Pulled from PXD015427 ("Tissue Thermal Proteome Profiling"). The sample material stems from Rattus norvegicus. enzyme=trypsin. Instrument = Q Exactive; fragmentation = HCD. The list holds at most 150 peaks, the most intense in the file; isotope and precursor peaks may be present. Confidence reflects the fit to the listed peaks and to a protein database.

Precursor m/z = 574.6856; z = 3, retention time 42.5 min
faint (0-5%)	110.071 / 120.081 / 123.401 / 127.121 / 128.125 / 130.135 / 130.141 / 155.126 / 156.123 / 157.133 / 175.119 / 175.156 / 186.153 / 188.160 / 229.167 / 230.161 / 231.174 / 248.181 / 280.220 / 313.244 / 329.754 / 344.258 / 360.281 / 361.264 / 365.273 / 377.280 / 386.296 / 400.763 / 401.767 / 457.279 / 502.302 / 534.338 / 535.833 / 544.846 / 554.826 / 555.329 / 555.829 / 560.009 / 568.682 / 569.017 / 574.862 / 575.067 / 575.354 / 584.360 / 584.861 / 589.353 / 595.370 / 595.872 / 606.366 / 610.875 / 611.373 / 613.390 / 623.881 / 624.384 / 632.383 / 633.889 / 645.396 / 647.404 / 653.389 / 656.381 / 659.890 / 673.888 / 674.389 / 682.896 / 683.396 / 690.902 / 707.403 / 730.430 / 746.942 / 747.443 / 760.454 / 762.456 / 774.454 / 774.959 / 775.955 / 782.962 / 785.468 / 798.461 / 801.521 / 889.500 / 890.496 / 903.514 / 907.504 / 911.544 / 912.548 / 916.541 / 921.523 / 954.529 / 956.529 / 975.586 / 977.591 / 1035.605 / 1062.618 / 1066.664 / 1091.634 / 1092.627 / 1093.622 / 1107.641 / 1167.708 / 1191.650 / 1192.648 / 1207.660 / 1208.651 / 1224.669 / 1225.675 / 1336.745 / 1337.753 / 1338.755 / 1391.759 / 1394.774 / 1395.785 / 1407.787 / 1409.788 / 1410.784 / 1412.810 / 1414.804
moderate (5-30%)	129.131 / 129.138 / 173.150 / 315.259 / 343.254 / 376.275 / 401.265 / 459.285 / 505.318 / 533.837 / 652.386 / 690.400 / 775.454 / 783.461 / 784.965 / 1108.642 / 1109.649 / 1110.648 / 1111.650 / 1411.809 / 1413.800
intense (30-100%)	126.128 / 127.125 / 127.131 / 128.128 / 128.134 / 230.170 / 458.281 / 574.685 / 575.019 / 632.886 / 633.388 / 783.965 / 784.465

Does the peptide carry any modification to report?
Yes, report a TMT 6/10/11-plex tag on the N-terminus, a TMT 6/10/11-plex tag on K6 and a TMT 6/10/11-plex tag on K9.

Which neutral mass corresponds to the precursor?
Computed: 1721.035 Da. Method: (m/z − 1.00728) × 3.

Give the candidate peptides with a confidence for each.
(+229.16)-LDPTGK(+229.16)FEK(+229.16)
How sure: secure
Lower-ranked matches: none in contention

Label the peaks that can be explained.
120.081: F immonium
126.128: reporter ion
127.121: reporter ion
127.125: reporter ion
127.131: reporter ion
128.125: reporter ion
128.128: reporter ion
128.134: reporter ion
129.131: reporter ion
129.138: reporter ion
130.135: reporter ion
130.141: reporter ion
230.170: intact tag
231.174: intact tag isotope
315.259: a1
343.254: b1
344.258: b1 isotope
376.275: y1
377.280: y1 isotope
458.281: b2
459.285: b2 isotope
505.318: y2
533.837: y5++
534.338: y5++ isotope
535.833: b6++
555.329: b3
568.682: parent-H2O+++
569.017: parent-H2O+++ isotope
574.685: parent+++
575.019: parent+++ isotope
575.354: parent+++ 2nd isotope
584.360: y6++
584.861: y6++ isotope
613.390: int(PTGK(+229.16))
623.881: y7-H2O++
624.384: y7-H2O++ isotope
632.886: y7++
633.388: y7++ isotope
633.889: y7++ 2nd isotope
652.386: y3
653.389: y3 isotope
656.381: b4
673.888: b8++
674.389: b8++ isotope
690.400: y8++
690.902: y8++ isotope
760.454: int(PTGK(+229.16)F)
889.500: int(PTGK(+229.16)FE)
890.496: int(PTGK(+229.16)FE) isotope
1066.664: y5
1167.708: y6

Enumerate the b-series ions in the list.
b1, b2, b3, b4, b6 and b8.

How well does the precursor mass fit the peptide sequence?
The mass error is +1.0 ppm, as the calculated m/z is 574.6850.

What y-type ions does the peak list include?
y1, y2, y3, y5, y6, y7 and y8.

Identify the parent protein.
2,4-dienoyl-CoA reductase [(3E)-enoyl-CoA-producing], mitochondrial (Decr1, Q64591), residues 252 to 260.